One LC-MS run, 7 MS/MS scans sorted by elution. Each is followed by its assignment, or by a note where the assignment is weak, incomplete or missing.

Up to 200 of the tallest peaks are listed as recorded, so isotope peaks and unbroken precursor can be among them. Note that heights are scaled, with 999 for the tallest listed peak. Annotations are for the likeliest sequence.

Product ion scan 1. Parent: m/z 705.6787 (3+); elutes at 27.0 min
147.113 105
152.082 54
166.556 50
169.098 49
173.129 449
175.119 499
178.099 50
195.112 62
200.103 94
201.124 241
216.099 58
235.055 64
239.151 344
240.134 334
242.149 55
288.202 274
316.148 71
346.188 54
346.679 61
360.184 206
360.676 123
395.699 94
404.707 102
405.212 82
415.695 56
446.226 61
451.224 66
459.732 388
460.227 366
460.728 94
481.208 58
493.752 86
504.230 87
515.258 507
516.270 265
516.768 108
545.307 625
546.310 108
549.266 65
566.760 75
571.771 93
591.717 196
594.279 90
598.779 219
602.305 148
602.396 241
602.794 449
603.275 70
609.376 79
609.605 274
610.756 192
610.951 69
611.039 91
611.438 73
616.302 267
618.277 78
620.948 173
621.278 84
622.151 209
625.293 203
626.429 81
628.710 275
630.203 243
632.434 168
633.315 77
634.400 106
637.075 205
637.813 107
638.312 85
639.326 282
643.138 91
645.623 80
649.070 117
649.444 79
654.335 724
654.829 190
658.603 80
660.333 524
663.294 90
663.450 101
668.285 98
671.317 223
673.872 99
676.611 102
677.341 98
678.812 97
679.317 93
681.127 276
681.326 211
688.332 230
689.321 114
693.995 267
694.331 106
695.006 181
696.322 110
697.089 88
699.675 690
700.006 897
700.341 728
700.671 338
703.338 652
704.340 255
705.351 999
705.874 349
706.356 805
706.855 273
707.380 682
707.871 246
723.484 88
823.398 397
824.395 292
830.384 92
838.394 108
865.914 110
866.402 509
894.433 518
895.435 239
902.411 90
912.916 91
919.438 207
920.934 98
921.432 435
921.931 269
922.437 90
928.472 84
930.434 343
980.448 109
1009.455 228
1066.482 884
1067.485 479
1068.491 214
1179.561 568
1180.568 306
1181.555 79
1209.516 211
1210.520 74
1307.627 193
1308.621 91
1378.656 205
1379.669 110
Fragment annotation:
| m/z | ion |
|---|---|
| 175.119 | y1 +R |
| 288.202 | y2 +I |
| 545.307 | y4 +QE |
| 660.333 | y5 +D |
| 823.398 | y6 +Y |
| 894.433 | y7 +A |
| 1009.455 | y8 +D |
| 1066.482 | y9 +G |
| 1179.561 | y10 +L |
| 1307.627 | y11 +Q |
| 1378.656 | y12 +A |
| 830.384 | y14^2 +SH[Carbamidomethyl] |
| 865.914 | y15^2 +A |
| 404.707 | b7^2 |
| 681.326 | y12-NH3^2 |
| 920.934 | y16-H2O^2 |
| 921.432 | y16-NH3^2 |
| 239.151 | b2-H2O |
| 240.134 | b2-NH3 |
| 360.184 | b6-H2O^2 |
| 360.676 | b6-NH3^2 |
| 395.699 | b7-H2O^2 |
| 919.438 | b8-NH3 |
| 459.732 | b8-H2O^2 |
| 460.227 | b8-NH3^2 |
| 516.270 | b9-H2O^2 |
| 602.305 | b11-H2O^2 |
| 602.794 | b11-NH3^2 |
| 637.813 | b12-H2O^2 |
| 699.675 | precursor-H2O^3 |
| 200.103 | int. QA |
| 242.149 | int. QL |
| 405.212 | b7^2 iso1 |
| 460.728 | b8-NH3^2 iso1 |
| 516.768 | b9-H2O^2 iso1 |
| 546.310 | y4 iso1 |
| 638.312 | b12-H2O^2 iso1 |
| 700.006 | precursor-H2O^3 iso1 |
| 700.341 | precursor-H2O^3 iso2 |
| 700.671 | precursor-H2O^3 iso3 |
| 824.395 | y6 iso1 |
| 895.435 | y7 iso1 |
| 921.931 | y16-NH3^2 iso1 |
| 922.437 | y16-NH3^2 iso2 |
| 1067.485 | y9 iso1 |
| 1068.491 | y9 iso2 |
| 1180.568 | y10 iso1 |
| 1308.621 | y11 iso1 |
| 1379.669 | y12 iso1 |
Candidates:
1. QKQASH[Carbamidomethyl]AQLGDAYDQEIR, 0.70
Measured neutral mass: 2114.014 Da

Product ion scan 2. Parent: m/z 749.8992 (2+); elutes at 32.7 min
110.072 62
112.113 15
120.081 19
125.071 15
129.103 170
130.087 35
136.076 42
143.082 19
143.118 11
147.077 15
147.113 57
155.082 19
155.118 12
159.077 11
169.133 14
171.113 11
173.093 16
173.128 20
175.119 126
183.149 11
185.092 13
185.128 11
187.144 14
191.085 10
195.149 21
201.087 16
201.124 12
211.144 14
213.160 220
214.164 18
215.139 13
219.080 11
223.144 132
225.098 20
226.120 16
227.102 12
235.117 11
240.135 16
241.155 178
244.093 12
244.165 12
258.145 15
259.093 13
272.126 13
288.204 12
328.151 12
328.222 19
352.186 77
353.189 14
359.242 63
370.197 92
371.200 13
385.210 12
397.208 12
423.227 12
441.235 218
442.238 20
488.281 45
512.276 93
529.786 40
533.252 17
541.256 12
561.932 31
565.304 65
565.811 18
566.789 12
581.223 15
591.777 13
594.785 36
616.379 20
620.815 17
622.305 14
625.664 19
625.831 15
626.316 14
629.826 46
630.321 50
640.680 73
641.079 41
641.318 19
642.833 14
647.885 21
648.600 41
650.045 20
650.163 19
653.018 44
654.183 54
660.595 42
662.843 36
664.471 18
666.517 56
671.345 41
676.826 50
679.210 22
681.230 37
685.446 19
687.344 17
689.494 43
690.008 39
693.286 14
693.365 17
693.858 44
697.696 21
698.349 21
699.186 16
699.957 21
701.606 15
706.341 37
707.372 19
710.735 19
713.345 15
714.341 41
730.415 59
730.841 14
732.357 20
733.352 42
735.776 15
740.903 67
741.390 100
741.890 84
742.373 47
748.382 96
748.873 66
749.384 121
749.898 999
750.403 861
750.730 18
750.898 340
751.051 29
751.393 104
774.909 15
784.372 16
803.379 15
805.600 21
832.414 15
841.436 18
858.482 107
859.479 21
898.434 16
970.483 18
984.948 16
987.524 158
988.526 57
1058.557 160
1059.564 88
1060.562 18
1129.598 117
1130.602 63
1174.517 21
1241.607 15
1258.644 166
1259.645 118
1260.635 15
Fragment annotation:
| m/z | ion |
|---|---|
| 175.119 | y1 +R |
| 288.204 | y2 +I |
| 359.242 | y3 +A |
| 488.281 | y4 +E |
| 616.379 | y5 +K |
| 730.415 | y6 +N |
| 858.482 | y7 +Q |
| 987.524 | y8 +E |
| 1058.557 | y9 +A |
| 529.786 | y9^2 |
| 1129.598 | y10 +A |
| 565.304 | y10^2 |
| 1258.644 | y11 +E |
| 629.826 | y11^2 |
| 241.155 | b2 +[Delta:H(2)C(2)]-LT |
| 370.197 | b3 +E |
| 441.235 | b4 +A |
| 512.276 | b5 +A |
| 641.318 | b6 +E |
| 662.843 | b12^2 |
| 1241.607 | y11-NH3 |
| 620.815 | y11-H2O^2 |
| 671.345 | y12-H2O^2 |
| 223.144 | b2-H2O |
| 352.186 | b3-H2O |
| 423.227 | b4-H2O |
| 112.113 | a1 |
| 213.160 | a2 |
| 741.390 | precursor-NH3^2 |
| 749.898 | precursor^2 |
| 143.082 | int. AA |
| 173.093 | int. EA-CO |
| 185.128 | int. AI |
| 201.087 | int. EA |
| 240.135 | int. KE-H2O |
| 258.145 | int. KE |
| 272.126 | int. EAA |
| 214.164 | a2 iso1 |
| 353.189 | b3-H2O iso1 |
| 371.200 | b3 iso1 |
| 442.238 | b4 iso1 |
| 565.811 | y10^2 iso1 |
| 630.321 | y11^2 iso1 |
| 741.890 | precursor-NH3^2 iso1 |
| 750.403 | precursor^2 iso1 |
| 750.898 | precursor^2 iso2 |
| 751.393 | precursor^2 iso3 |
| 859.479 | y7 iso1 |
| 988.526 | y8 iso1 |
| 1059.564 | y9 iso1 |
| 1060.562 | y9 iso2 |
| 1130.602 | y10 iso1 |
| 1259.645 | y11 iso1 |
Candidates:
1. [Delta:H(2)C(2)]-LTEAAEQNKEAIR, 0.85
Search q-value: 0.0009
Measured neutral mass: 1497.784 Da

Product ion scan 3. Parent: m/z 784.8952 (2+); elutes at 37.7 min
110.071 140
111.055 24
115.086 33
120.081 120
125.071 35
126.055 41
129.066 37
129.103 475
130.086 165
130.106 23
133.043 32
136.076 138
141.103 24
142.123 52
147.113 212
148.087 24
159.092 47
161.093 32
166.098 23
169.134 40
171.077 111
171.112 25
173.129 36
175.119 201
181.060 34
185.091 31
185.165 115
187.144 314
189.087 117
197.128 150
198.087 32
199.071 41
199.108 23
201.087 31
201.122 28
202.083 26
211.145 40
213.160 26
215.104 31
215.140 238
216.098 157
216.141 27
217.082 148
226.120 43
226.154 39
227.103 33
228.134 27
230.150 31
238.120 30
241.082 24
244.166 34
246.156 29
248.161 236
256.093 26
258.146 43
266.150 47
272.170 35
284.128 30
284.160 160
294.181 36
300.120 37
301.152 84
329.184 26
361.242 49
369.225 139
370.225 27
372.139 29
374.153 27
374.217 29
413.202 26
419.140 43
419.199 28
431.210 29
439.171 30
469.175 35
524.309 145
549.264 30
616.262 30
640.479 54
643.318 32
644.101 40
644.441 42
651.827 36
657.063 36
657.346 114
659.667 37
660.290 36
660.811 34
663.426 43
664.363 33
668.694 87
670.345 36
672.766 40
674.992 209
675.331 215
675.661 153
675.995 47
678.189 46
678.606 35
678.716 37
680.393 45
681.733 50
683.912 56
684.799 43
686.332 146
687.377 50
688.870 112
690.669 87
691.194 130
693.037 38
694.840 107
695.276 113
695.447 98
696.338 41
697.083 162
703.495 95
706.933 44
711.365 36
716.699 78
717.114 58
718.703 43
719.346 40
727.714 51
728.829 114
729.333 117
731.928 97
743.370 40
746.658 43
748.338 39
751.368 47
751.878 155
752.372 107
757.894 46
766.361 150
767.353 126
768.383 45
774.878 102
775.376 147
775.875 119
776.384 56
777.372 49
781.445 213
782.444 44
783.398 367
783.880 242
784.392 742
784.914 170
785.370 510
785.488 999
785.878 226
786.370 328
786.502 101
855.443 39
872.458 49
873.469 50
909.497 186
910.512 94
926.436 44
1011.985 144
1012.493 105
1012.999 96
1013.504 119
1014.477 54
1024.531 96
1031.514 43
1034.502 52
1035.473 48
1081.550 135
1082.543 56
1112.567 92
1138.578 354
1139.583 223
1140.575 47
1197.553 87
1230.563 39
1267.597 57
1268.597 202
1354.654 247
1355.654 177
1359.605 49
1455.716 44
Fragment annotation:
| m/z | ion |
|---|---|
| 147.113 | y1 +K |
| 248.161 | y2 +T |
| 361.242 | y3 +I |
| 524.309 | y4 +Y |
| 680.393 | y5 +K[Formyl] |
| 781.445 | y6 +T |
| 909.497 | y8 +GA |
| 1024.531 | y9 +D |
| 1081.550 | y10 +G |
| 1138.578 | y11 +G |
| 1267.597 | y12 +E |
| 1354.654 | y13 +S |
| 1455.716 | y14 +T |
| 215.140 | b2 +IT |
| 431.210 | b4 +SE |
| 660.290 | b7 +GGD |
| 129.103 | y1-H2O |
| 130.086 | y1-NH3 |
| 230.150 | y2-H2O |
| 719.346 | y14-H2O^2 |
| 197.128 | b2-H2O |
| 284.160 | b3-H2O |
| 413.202 | b4-H2O |
| 187.144 | a2 |
| 329.184 | int. ATK[Formyl] |
| 136.076 | immonium Y |
| 130.106 | y1-H2O iso1 |
| 216.141 | b2 iso1 |
| 782.444 | y6 iso1 |
| 1139.583 | y11 iso1 |
| 1355.654 | y13 iso1 |
Candidates:
1. ITSEGGDGATK[Formyl]YITK, 0.90
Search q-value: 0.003
Measured neutral mass: 1567.776 Da

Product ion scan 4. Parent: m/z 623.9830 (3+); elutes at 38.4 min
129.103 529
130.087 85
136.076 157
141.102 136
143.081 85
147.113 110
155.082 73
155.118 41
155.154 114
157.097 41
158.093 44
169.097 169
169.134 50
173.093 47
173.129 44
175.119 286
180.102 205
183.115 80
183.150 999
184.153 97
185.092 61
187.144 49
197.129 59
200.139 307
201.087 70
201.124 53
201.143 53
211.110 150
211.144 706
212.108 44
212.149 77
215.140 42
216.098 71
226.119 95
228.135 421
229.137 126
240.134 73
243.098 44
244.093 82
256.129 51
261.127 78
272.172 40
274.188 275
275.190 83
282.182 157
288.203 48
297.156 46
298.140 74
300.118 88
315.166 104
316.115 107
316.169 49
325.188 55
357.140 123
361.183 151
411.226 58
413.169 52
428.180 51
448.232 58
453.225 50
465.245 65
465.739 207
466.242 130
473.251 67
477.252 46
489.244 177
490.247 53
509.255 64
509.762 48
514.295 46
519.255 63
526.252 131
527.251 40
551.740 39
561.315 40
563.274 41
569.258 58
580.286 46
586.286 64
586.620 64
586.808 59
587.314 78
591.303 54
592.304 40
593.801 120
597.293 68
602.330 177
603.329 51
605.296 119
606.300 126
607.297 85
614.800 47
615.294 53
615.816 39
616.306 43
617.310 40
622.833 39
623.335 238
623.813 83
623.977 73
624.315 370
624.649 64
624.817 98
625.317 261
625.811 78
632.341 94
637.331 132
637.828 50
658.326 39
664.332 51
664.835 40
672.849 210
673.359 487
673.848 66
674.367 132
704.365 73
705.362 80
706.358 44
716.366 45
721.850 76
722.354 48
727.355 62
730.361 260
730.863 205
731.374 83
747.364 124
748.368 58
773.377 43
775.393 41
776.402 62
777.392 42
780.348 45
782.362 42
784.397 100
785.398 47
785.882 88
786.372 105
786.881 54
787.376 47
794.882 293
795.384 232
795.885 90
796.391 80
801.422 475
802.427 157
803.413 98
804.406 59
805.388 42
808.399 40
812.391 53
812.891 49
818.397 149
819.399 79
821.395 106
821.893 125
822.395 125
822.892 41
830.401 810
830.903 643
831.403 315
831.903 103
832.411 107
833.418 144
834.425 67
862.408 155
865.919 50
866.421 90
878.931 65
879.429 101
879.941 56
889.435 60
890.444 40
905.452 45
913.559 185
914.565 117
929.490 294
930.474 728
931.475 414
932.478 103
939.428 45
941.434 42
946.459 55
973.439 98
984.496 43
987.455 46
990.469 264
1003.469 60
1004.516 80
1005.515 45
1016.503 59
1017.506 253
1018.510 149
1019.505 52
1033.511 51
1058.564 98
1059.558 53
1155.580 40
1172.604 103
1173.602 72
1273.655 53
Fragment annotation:
| m/z | ion |
|---|---|
| 175.119 | y1 +R |
| 361.183 | y3 +GE |
| 489.244 | y4 +Q |
| 602.330 | y5 +L |
| 673.359 | y6 +A |
| 801.422 | y7 +Q |
| 1058.564 | y9 +EK |
| 1172.604 | y10 +N |
| 586.808 | y10^2 |
| 1273.655 | y11 +T |
| 637.331 | y11^2 |
| 672.849 | y12^2 +A |
| 730.361 | y13^2 +D |
| 794.882 | y14^2 +E |
| 830.401 | y15^2 +A |
| 865.919 | y16^2 +A |
| 211.144 | b2 +[Delta:H(2)C(2)]-LA |
| 282.182 | b3 +A |
| 411.226 | b4 +E |
| 526.252 | b5 +D |
| 597.293 | b6 +A |
| 158.093 | y1-NH3 |
| 784.397 | y7-NH3 |
| 1155.580 | y10-NH3 |
| 664.332 | y12-NH3^2 |
| 721.850 | y13-NH3^2 |
| 785.882 | y14-H2O^2 |
| 786.372 | y14-NH3^2 |
| 821.395 | y15-H2O^2 |
| 821.893 | y15-NH3^2 |
| 625.811 | b12-H2O^2 |
| 183.150 | a2 |
| 143.081 | int. AA |
| 155.082 | int. AT-H2O |
| 173.093 | int. AT |
| 201.087 | int. AE |
| 216.098 | int. TN |
| 244.093 | int. NE |
| 316.115 | int. AED |
| 184.153 | a2 iso1 |
| 212.149 | b2 iso1 |
| 490.247 | y4 iso1 |
| 527.251 | b5 iso1 |
| 587.314 | y10^2 iso1 |
| 603.329 | y5 iso1 |
| 637.828 | y11^2 iso1 |
| 664.835 | y12-NH3^2 iso1 |
| 674.367 | y6 iso1 |
| 722.354 | y13-NH3^2 iso1 |
| 730.863 | y13^2 iso1 |
| 785.398 | y7-NH3 iso1 |
| 786.881 | y14-NH3^2 iso1 |
| 787.376 | y14-NH3^2 iso2 |
| 795.384 | y14^2 iso1 |
| 795.885 | y14^2 iso2 |
| 796.391 | y14^2 iso3 |
| 802.427 | y7 iso1 |
| 822.395 | y15-NH3^2 iso1 |
| 822.892 | y15-NH3^2 iso2 |
| 830.903 | y15^2 iso1 |
| 831.403 | y15^2 iso2 |
| 831.903 | y15^2 iso3 |
| 866.421 | y16^2 iso1 |
| 1173.602 | y10 iso1 |
Candidates:
1. [Delta:H(2)C(2)]-LAAEDATNEKQALQGER, 0.75
Measured neutral mass: 1868.927 Da

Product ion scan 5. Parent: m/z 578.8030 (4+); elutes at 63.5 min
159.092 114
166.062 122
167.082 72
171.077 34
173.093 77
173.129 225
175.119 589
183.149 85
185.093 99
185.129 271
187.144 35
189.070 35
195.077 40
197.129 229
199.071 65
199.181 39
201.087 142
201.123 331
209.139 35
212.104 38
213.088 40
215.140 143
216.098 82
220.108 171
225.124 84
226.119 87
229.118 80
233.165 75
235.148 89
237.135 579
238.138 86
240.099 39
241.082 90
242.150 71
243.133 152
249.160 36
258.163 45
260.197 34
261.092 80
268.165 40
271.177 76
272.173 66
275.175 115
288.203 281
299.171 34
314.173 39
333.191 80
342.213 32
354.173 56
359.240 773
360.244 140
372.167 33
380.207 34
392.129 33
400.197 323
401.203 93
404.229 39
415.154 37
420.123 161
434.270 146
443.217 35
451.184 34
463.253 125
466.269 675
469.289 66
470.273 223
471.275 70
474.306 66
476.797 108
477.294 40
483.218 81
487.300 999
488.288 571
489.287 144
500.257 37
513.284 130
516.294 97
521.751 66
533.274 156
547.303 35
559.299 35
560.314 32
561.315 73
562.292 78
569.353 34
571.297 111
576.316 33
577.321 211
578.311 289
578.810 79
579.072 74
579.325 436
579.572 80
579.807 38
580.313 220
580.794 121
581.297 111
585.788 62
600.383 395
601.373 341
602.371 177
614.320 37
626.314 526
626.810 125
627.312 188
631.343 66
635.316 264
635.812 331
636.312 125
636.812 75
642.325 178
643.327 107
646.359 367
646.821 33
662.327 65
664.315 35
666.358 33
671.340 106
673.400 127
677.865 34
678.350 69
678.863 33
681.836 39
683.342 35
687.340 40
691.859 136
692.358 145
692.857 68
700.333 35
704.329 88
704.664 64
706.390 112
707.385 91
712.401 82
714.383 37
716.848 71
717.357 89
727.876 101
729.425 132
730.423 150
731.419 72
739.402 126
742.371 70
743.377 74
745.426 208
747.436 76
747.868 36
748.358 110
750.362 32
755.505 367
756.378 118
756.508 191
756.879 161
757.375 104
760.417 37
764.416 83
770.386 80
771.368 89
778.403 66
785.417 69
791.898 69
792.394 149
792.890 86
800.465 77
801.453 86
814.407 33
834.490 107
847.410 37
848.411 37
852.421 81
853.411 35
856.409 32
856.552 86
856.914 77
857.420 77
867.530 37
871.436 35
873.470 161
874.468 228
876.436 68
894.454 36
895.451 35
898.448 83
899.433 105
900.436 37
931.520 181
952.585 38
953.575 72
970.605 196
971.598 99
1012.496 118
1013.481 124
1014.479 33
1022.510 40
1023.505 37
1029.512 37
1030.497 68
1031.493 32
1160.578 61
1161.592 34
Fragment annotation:
| m/z | ion |
|---|---|
| 175.119 | y1 +R |
| 288.203 | y2 +L |
| 359.240 | y3 +A |
| 487.300 | y4 +Q |
| 600.383 | y5 +I |
| 729.425 | y6 +E |
| 800.465 | y7 +A |
| 237.135 | b2 +VH |
| 400.197 | b3 +Y |
| 513.284 | b4 +L |
| 642.325 | b5 +E |
| 770.386 | b6 +Q |
| 898.448 | b7 +Q |
| 1013.481 | b8 +N[Deamidated] |
| 571.297 | b9^2 +K |
| 635.812 | b10^2 +E |
| 692.358 | b11^2 +I |
| 756.879 | b12^2 +E |
| 792.394 | b13^2 +A |
| 856.914 | b14^2 +E |
| 271.177 | y2-NH3 |
| 342.213 | y3-NH3 |
| 469.289 | y4-H2O |
| 470.273 | y4-NH3 |
| 712.401 | y6-NH3 |
| 562.292 | b9-H2O^2 |
| 683.342 | b11-H2O^2 |
| 747.868 | b12-H2O^2 |
| 748.358 | b12-NH3^2 |
| 209.139 | a2 |
| 314.173 | int. IEA |
| 443.217 | int. EIEA |
| 238.138 | b2 iso1 |
| 360.244 | y3 iso1 |
| 401.203 | b3 iso1 |
| 471.275 | y4-NH3 iso1 |
| 636.312 | b10^2 iso1 |
| 636.812 | b10^2 iso2 |
| 643.327 | b5 iso1 |
| 692.857 | b11^2 iso1 |
| 757.375 | b12^2 iso1 |
| 792.890 | b13^2 iso1 |
| 857.420 | b14^2 iso1 |
| 1014.479 | b8 iso1 |
Candidates:
1. VHYLEQQN[Deamidated]KEIEAEIQALR, 0.55
2. VHYLEQQ[Deamidated]NKEIEAEIQALR, 0.15
3. VHYLEQ[Deamidated]QNKEIEAEIQALR, 0.15
4. VHYLEQQNKEIEAEIQALR isolated at M+1, 0.05
Measured neutral mass: 2311.183 Da

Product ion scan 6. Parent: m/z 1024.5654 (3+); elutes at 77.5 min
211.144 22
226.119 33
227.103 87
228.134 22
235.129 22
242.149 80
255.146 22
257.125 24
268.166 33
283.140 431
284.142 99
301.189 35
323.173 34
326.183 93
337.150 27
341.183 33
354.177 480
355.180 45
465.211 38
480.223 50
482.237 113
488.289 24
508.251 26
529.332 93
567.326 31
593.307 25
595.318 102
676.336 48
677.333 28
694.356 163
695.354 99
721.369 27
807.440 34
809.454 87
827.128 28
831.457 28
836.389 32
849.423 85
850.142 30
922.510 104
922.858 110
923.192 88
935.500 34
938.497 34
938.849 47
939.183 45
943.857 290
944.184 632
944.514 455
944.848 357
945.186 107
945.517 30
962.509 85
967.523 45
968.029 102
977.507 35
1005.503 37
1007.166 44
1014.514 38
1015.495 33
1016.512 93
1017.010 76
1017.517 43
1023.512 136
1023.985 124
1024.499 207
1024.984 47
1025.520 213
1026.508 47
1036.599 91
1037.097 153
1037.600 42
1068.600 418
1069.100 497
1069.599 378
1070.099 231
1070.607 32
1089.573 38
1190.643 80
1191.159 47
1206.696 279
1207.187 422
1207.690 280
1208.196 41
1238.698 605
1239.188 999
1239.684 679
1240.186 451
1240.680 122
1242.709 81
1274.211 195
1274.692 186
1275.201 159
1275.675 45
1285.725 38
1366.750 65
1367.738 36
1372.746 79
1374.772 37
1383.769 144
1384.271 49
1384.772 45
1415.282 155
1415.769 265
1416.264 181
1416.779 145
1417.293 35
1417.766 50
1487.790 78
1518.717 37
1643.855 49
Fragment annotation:
| m/z | ion |
|---|---|
| 480.223 | y4 |
| 593.307 | y5 +I |
| 721.369 | y6 +Q |
| 849.423 | y7 +Q |
| 962.509 | y8 +L |
| 1285.725 | y11 +PLL |
| 1372.746 | y12 +S |
| 1487.790 | y13 +D |
| 1068.600 | y20^2 |
| 1238.698 | y24^2 |
| 1274.211 | y25^2 +A |
| 1366.750 | y27^2 +GQ |
| 1415.282 | y28^2 +P |
| 242.149 | b3 +GAI |
| 595.318 | b7 |
| 935.500 | b11 |
| 1089.573 | b13 +PG |
| 1036.599 | y20-CH4SO^2 |
| 567.326 | a7 |
| 226.119 | int. APG |
| 257.125 | int. GQA |
| 268.166 | int. IPG |
| 283.140 | int. PGQ |
| 341.183 | int. PGSV |
| 354.177 | int. PGQA |
| 508.251 | int. PGQAPG |
| 284.142 | int. PGQ iso1 |
| 355.180 | int. PGQA iso1 |
| 1037.097 | y20-CH4SO^2 iso1 |
| 1037.600 | y20-CH4SO^2 iso2 |
| 1069.100 | y20^2 iso1 |
| 1069.599 | y20^2 iso2 |
| 1070.099 | y20^2 iso3 |
Candidates:
1. GAIPGQAPGSVPGPGLVKDSPLLLQQISAM[Oxidation]R isolated at M+1, 0.90
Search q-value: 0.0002
Protein: Dynactin subunit 1 (DCTN1, Q14203)
Protein's organism: Homo sapiens
Measured neutral mass: 3070.674 Da (M+1 peak)

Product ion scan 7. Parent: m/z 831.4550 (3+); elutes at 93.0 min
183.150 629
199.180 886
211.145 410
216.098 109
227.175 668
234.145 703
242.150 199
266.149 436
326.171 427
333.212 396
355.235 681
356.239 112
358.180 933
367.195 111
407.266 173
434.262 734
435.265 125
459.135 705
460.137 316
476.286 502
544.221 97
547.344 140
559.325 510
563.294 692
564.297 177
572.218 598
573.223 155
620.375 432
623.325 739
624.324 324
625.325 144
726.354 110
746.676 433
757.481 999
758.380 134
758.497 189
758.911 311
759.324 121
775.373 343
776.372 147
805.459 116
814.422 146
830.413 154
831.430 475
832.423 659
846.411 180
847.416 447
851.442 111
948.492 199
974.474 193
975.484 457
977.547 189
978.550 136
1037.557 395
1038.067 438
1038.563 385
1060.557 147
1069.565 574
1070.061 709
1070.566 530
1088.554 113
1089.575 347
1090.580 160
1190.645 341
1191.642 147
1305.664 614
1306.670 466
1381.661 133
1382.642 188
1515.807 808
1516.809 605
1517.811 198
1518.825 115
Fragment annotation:
| m/z | ion |
|---|---|
| 234.145 | y2 +SK |
| 333.212 | y3 +V |
| 434.262 | y4 +T |
| 547.344 | y5 +L |
| 757.481 | y7 +PL |
| 1190.645 | y10 +TNW[Dioxidation] |
| 1305.664 | y11 +D |
| 1515.807 | y13 +PL |
| 1069.565 | y19^2 |
| 227.175 | b2 +LL |
| 355.235 | b3 +Q |
| 620.375 | b6 +PPA |
| 977.547 | b9 +PIM[Oxidation] |
| 1037.557 | y19-CH4SO^2 |
| 1060.557 | y19-H2O^2 |
| 199.180 | a2 |
| 183.150 | int. PI-CO |
| 211.145 | int. PI |
| 216.098 | int. TN |
| 242.150 | int. LQ |
| 266.149 | int. PPA |
| 326.171 | int. PLD |
| 358.180 | int. PIM[Oxidation] |
| 476.286 | int. PPAPI |
| 623.325 | int. PPAPIM[Oxidation] |
| 356.239 | b3 iso1 |
| 435.265 | y4 iso1 |
| 624.324 | int. PPAPIM[Oxidation] iso1 |
| 625.325 | int. PPAPIM[Oxidation] iso2 |
| 978.550 | b9 iso1 |
| 1038.067 | y19-CH4SO^2 iso1 |
| 1038.563 | y19-CH4SO^2 iso2 |
| 1070.061 | y19^2 iso1 |
| 1070.566 | y19^2 iso2 |
| 1191.642 | y10 iso1 |
| 1306.670 | y11 iso1 |
| 1516.809 | y13 iso1 |
| 1517.811 | y13 iso2 |
| 1518.825 | y13 iso3 |
Candidates:
1. LLQPPAPIM[Oxidation]PLDTNW[Dioxidation]PLLTVSK, 0.85
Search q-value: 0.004
Measured neutral mass: 2491.343 Da

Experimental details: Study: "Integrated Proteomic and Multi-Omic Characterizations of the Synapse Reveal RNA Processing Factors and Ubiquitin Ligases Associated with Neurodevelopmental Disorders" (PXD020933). The study's record names Homo sapiens and Mus musculus. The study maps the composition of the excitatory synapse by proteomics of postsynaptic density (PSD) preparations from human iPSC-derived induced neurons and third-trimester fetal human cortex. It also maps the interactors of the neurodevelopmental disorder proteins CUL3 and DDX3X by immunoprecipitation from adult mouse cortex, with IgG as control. Experimental condition: strain: hiPSC-derived induced neurons; material: induced neurons; time: 3 weeks; extract: postsynaptic density fraction. Proteins were digested with trypsin. Data were collected with HCD fragmentation on Q Exactive.